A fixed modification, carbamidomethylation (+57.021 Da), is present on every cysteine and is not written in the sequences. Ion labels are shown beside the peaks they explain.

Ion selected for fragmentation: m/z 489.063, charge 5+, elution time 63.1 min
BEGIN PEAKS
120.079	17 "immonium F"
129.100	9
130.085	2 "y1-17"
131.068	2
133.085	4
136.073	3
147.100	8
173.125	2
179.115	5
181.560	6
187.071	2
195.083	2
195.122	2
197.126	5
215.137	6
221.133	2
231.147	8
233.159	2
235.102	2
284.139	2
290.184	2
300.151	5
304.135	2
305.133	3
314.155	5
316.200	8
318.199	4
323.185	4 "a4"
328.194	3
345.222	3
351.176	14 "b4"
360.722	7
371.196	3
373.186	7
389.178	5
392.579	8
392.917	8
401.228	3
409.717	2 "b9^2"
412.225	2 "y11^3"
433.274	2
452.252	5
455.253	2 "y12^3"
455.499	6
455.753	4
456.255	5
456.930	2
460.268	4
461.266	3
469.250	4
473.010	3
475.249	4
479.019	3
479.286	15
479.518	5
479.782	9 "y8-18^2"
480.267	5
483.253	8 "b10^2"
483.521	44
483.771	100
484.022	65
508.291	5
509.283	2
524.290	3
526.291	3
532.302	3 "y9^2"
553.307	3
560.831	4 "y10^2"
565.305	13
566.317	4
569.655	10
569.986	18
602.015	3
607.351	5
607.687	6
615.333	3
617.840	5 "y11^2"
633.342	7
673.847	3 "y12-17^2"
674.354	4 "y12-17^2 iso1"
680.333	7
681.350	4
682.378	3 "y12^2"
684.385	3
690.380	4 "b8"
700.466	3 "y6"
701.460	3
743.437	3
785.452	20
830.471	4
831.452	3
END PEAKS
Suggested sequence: HGGVPGGKQFIENGSEFAQKLLK (confidence 0.90)
Modifications: none
Explained intensity: 14%
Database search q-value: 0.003
Protein's organism: Homo sapiens
Order not shown by the fragments: H1-V4, P5-K8, S15-F17, A18-K23
Probable second peptide in the scan: ELARTLKRLGMDGYRGI (4+), giving 345.22 y3, 508.29 y4, 565.31 y5, 680.33 y6

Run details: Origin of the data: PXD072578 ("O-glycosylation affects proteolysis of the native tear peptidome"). The sample originates from Homo sapiens. Endogenous (native) tear fluid peptides were profiled to characterise circulating O-glycopeptides and how O-glycan proximity affects proteolytic cleavage. Tear fluid from two individual donors and one pooled sample was analysed label-free without enzymatic digestion. Sample details: material: tear fluid; extract: endogenous peptides (10 kDa filtrate). The peptides were analyzed without enzymatic digestion. Acquisition details: instrument Orbitrap Eclipse, fragmentation HCD.